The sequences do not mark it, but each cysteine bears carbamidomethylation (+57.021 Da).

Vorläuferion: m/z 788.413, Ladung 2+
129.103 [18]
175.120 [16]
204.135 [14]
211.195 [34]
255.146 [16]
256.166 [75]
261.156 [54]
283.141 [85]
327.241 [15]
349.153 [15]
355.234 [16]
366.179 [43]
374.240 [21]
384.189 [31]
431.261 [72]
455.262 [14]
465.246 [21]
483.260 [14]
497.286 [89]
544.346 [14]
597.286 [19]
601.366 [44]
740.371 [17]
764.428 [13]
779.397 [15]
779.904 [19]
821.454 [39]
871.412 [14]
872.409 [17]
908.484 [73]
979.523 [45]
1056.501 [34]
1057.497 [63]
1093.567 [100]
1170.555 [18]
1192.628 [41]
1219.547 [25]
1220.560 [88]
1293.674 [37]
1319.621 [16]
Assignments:
  204.135 y(2)
  261.156 y(3)
  374.240 y(4)
  431.261 y(5)
  544.346 y(6)
  601.366 y(7)
  764.428 y(8)
  821.454 y(9)
  908.484 y(10)
  979.523 y(11)
  1093.567 y(12)
  1192.628 y(13)
  1293.674 y(14)
  283.141 b(3)
  384.189 b(4)
  483.260 b(5)
  129.103 y(1)-H2O
  366.179 b(4)-H2O
  465.246 b(5)-H2O
  255.146 a(3)
  455.262 a(5)
  779.904 precursor-NH3 2+
Proposed peptide: PGQTVNASGYGIGLGGK, firm
Matched intensity: 59%
Bonds covered: 13 of 16
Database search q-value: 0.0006
Taxon: Brucella abortus
Residues the ladder does not order: P1-Q3, G16-K17

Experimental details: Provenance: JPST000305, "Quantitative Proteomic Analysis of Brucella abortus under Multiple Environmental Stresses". This sample is of Brucella abortus origin. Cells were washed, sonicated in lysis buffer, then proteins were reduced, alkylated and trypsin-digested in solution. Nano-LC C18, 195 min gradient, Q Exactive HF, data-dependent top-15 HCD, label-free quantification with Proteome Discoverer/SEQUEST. Conditions of this sample: strain: 104-M; material: cells. Digested with trypsin.